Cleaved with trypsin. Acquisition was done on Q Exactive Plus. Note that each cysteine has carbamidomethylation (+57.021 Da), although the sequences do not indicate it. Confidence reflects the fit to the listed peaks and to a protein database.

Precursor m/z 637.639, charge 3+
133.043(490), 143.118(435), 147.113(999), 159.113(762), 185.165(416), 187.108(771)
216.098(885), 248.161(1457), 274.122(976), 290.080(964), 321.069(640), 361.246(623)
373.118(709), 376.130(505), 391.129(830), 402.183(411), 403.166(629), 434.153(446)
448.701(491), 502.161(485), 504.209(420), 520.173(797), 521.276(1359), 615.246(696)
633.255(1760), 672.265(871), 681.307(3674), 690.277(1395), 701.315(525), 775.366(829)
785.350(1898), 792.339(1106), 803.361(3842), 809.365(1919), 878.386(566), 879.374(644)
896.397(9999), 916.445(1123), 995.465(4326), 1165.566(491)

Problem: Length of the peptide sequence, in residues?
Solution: 16 residues in total.

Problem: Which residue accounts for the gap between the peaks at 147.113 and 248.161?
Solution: A gap of 101.048 fits threonine (T), residue mass 101.048.

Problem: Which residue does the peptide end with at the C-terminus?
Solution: It is lysine (K).

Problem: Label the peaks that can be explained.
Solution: 896.397 y_7; 995.465 y_8; 803.361 b_7; 681.307 y_5; 809.365 y_6; 785.350 b_7-H2O; 633.255 b_5; 248.161 y_2; 521.276 y_4; 916.445 b_8; 792.339 y_6-NH3; 147.113 y_1; 274.122 b_2; 290.080 int CE; 216.098 int SQ; 391.129 int CET; 775.366 a_7; 520.173 int CETE; 187.108 int VS; 159.113 int VS-CO; 373.118 int CET-H2O; 615.246 b_5-H2O; 879.374 y_7-NH3; 321.069 int CC; 403.166 b_3; 361.246 y_3; 878.386 y_7-H2O; 376.130 int SQC; 448.701 y_7^2; 1165.566 y_10; 133.043 C(cam) immonium; 434.153 int CCL; 504.209 b_4

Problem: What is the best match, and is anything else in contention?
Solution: ICETELGIVSQCCLTK (near certain)

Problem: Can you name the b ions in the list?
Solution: b2, b3, b4, b5, b7 and b8.

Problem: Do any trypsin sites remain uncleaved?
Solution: None.

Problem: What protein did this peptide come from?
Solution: Protein argonaute 1 (AGO1, O04379), residues 695 to 710 (other genes whose proteins hold it: 2).

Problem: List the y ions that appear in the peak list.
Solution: y1, y2, y3, y4, y5, y6, y7, y8 and y10.